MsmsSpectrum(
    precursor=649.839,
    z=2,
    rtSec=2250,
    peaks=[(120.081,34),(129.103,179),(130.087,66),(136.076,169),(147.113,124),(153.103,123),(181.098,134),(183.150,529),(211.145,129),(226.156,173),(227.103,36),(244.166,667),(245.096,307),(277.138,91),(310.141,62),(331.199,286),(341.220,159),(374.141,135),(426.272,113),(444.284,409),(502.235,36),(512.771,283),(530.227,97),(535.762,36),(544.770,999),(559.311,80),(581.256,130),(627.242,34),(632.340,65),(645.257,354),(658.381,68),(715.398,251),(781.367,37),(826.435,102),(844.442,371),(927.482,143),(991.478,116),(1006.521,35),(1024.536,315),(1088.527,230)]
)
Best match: PLPM[Oxidation]EGVDISPK 99%
Elemental formula: C57H95N13O19S; Calculated monoisotopic mass: 1297.6588 Da; Bonds covered: 10 of 11; Protein match: Peptidyl-prolyl cis-trans isomerase FKBP4 (FKBP4, Q02790); Protein positions: 17-28; Observed mass: 1297.663 Da
Assignments: y1 (147.113), y2 (244.166), y3 (331.199), y4 (444.284), y5 (559.311), y6 (658.381), y7 (715.398), y8 (844.442), y9 (991.478), y10 (1088.527), y10^2 (544.770), b2 (211.145), y1-18 (129.103), y1-17 (130.087), y2-18 (226.156), y4-18 (426.272), y8-18 (826.435), y9-64 (927.482), y10-64 (1024.536), y10-64^2 (512.771), y10-18^2 (535.762), a2 (183.150), int. PM[Oxidation] (245.096), int. PM[Oxidation]E (374.141), int. PM[Oxidation]EGV (530.227), int. PM[Oxidation]EGVD (645.257)

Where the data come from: Organism(s): Homo sapiens. Fragmentation | HCD.